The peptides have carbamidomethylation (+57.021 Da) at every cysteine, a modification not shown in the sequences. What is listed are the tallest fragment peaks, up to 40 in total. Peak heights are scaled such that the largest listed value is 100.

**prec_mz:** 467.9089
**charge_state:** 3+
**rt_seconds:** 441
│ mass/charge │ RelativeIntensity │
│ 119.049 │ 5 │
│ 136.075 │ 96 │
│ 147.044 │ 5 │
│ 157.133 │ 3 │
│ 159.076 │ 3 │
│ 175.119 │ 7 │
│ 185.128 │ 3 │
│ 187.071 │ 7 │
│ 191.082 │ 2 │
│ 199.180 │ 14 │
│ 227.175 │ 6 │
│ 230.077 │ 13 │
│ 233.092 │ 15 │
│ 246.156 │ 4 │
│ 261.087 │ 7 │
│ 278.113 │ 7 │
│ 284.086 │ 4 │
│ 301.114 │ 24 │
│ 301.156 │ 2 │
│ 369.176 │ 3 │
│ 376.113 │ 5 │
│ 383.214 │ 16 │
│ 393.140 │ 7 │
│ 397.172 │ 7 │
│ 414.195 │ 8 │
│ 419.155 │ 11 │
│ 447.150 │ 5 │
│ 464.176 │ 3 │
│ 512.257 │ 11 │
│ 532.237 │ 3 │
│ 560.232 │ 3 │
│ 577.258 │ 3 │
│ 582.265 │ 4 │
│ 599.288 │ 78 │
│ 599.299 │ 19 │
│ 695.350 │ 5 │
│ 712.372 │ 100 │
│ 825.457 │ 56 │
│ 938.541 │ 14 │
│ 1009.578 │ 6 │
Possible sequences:
1. YNDALIISEHAR | almost certain, 99%
Calculated monoisotopic mass: 1400.7048 Da
Precursor error: +0.0 ppm
Bonds covered: 10 of 11
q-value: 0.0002
Precursor neutral mass: 1400.705 Da
Stretches of unproven order: Y1-N2
Labelled peaks: 136.08 immonium Y, 157.13 int(AL-CO), 159.08 int(DA-CO), 175.12 y(1), 185.13 int(AL), 187.07 int(DA), 199.18 int(LI-CO), 227.18 int(LI), 230.08 int(ND), 246.16 y(2), 261.09 b(2)-NH3, 278.11 b(2), 301.11 int(NDA), 376.11 b(3)-NH3, 383.21 y(3), 393.14 b(3), 414.20 int(NDAL), 447.15 b(4)-NH3, 464.18 b(4), 512.26 y(4), 560.23 b(5)-NH3, 577.26 b(5), 582.27 y(5)-NH3, 599.29 y(5), 695.35 y(6)-NH3, 712.37 y(6), 825.46 y(7), 938.54 y(8), 1009.58 y(9)

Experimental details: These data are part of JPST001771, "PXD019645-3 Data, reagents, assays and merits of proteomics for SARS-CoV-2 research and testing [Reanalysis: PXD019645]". Sample details: material: cells. Digestion was done with trypsin. The data come from Orbitrap Fusion Lumos.